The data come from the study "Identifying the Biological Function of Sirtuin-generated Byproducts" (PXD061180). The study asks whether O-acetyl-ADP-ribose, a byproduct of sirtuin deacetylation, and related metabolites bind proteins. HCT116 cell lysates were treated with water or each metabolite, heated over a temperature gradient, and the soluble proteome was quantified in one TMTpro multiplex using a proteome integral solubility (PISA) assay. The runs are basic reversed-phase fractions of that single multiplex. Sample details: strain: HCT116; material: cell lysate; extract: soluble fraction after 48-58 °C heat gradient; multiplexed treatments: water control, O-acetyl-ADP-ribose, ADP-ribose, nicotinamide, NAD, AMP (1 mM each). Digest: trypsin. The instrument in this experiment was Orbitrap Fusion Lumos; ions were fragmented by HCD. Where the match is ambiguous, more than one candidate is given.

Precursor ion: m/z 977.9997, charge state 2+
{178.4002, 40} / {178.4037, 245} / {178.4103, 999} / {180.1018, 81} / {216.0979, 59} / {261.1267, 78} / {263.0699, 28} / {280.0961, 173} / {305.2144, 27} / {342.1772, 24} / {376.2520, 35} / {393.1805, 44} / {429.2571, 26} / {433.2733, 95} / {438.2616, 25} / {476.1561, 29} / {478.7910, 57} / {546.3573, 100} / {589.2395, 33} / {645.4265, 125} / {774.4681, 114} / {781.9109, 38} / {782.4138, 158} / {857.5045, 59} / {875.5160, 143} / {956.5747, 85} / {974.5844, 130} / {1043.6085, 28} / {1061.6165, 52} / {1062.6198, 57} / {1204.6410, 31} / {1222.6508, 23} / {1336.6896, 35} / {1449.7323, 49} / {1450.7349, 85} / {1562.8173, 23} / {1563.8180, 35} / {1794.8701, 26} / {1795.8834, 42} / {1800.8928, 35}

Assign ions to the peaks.
m/z 280.10: y2+ +M[+15.9949]N
m/z 393.18: y3+ +L
m/z 433.27: b1+ +[+304.2071]-Q
m/z 546.36: b2+ +L
m/z 645.43: b3+ +V
m/z 774.47: b4+ +E
m/z 875.52: b5+ +T
m/z 974.58: b6+ +V
m/z 1061.62: b7+ +S
m/z 1449.73: b11+
m/z 1562.82: b12+ +L
m/z 216.10: y2-CH4SO+
m/z 263.07: y2-NH3+
m/z 857.50: b5-H2O+
m/z 956.57: b6-H2O+
m/z 1043.61: b7-H2O+
m/z 342.18: internal GGNL
m/z 305.21: intact tag
m/z 1062.62: b7+ M+1
m/z 1450.73: b11+ M+1
m/z 1563.82: b12+ M+1

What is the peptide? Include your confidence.
* [+304.2071]-QLVETVSC[+57.0215]GGNLLM[+15.9949]N (confident)